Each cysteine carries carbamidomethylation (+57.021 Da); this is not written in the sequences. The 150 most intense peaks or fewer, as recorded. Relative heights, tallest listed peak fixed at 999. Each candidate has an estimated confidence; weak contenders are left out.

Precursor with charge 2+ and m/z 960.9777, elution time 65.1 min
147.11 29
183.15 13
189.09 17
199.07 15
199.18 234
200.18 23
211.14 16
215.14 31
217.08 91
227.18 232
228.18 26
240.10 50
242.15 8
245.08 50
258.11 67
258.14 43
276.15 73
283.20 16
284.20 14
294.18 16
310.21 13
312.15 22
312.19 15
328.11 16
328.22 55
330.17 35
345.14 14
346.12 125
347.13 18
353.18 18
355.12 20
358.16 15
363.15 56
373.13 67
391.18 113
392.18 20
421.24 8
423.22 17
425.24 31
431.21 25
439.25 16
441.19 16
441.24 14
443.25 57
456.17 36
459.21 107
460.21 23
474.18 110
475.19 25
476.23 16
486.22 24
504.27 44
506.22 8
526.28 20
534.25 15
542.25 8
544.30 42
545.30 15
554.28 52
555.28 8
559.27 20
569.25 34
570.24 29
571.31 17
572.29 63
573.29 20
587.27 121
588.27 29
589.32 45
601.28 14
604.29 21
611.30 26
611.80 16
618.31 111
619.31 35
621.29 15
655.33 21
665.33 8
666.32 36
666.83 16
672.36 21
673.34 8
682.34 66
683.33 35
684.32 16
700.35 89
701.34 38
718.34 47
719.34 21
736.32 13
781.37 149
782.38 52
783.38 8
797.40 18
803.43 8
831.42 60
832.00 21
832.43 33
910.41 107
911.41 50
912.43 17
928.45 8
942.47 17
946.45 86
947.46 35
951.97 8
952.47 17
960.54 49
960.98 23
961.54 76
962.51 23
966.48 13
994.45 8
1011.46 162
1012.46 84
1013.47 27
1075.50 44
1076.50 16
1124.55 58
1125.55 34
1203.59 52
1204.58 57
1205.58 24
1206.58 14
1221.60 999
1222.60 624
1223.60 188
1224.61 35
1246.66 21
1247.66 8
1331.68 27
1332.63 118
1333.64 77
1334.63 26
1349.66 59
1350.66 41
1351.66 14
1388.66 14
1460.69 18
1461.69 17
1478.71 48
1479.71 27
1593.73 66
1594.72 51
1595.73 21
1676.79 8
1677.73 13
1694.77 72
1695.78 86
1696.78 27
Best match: ILTDEQPLTEYNIDEK
Reliability: almost certain
PTMs: none
Elemental formula: C84H133N19O32
Mass error: +2.3 ppm
Cleavages seen: 14 of 15
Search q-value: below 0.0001
Species: Nasonia vitripennis
Measured neutral mass: 1919.941 Da
Fragment annotation:
* 147.11 = y1
* 183.15 = int(PL-CO)
* 189.09 = int(TD-CO)
* 199.07 = int(TD-H2O)
* 199.18 = a2
* 200.18 = a2 M+1
* 211.14 = int(PL)
* 215.14 = int(LT)
* 217.08 = int(TD)
* 227.18 = b2
* 228.18 = b2 M+1
* 240.10 = int(EQ-H2O)
* 245.08 = int(DE)
* 258.11 = int(EQ)
* 258.14 = y2-H2O
* 276.15 = y2
* 294.18 = int(PLT-H2O)
* 310.21 = b3-H2O
* 312.15 = int(LTD-H2O)
* 312.19 = int(PLT)
* 328.11 = int(TDE-H2O)
* 328.22 = b3
* 330.17 = int(LTD)
* 346.12 = int(TDE)
* 347.13 = int(TDE) M+1
* 355.12 = int(DEQ-H2O)
* 358.16 = int(IDE)
* 373.13 = int(DEQ)
* 391.18 = y3
* 392.18 = y3 M+1
* 425.24 = b4-H2O
* 443.25 = b4
* 459.21 = int(LTDE)
* 460.21 = int(LTDE) M+1
* 474.18 = int(TDEQ)
* 475.19 = int(TDEQ) M+1
* 504.27 = y4
* 506.22 = int(YNID)
* 544.30 = a5
* 545.30 = a5 M+1
* 554.28 = b5-H2O
* 555.28 = b5-H2O M+1
* 572.29 = b5
* 573.29 = b5 M+1
* 601.28 = y5-NH3
* 604.29 = int(PLTEY)
* 611.30 = y10++
* 611.80 = y10++ M+1
* 618.31 = y5
* 619.31 = y5 M+1
* 666.32 = y11-H2O++
* 666.83 = y11-H2O++ M+1
* 672.36 = a6
* 682.34 = b6-H2O
* 700.35 = b6
* 718.34 = int(PLTEYN)
* 719.34 = int(PLTEYN) M+1
* 781.37 = y6
* 782.38 = y6 M+1
* 783.38 = y6 M+2
* 797.40 = b7
* 910.41 = y7
* 911.41 = y7 M+1
* 951.97 = prec-H2O++
* 952.47 = prec-H2O++ M+1
* 1011.46 = y8
* 1012.46 = y8 M+1
* 1013.47 = y8 M+2
* 1124.55 = y9
* 1125.55 = y9 M+1
* 1203.59 = y10-H2O
* 1204.58 = y10-NH3
* 1205.58 = y10-NH3 M+1
* 1206.58 = y10-NH3 M+2
* 1221.60 = y10
* 1222.60 = y10 M+1
* 1223.60 = y10 M+2
* 1224.61 = y10 M+3
* 1332.63 = y11-NH3
* 1333.64 = y11-NH3 M+1
* 1334.63 = y11-NH3 M+2
* 1349.66 = y11
* 1350.66 = y11 M+1
* 1351.66 = y11 M+2
* 1460.69 = y12-H2O
* 1461.69 = y12-H2O M+1
* 1478.71 = y12
* 1479.71 = y12 M+1
* 1593.73 = y13
* 1594.72 = y13 M+1
* 1595.73 = y13 M+2
* 1677.73 = y14-NH3
* 1694.77 = y14
* 1695.78 = y14 M+1
* 1696.78 = y14 M+2

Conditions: Taxon: Nasonia vitripennis. The digestion used trypsin. Instrument | Q Exactive HF.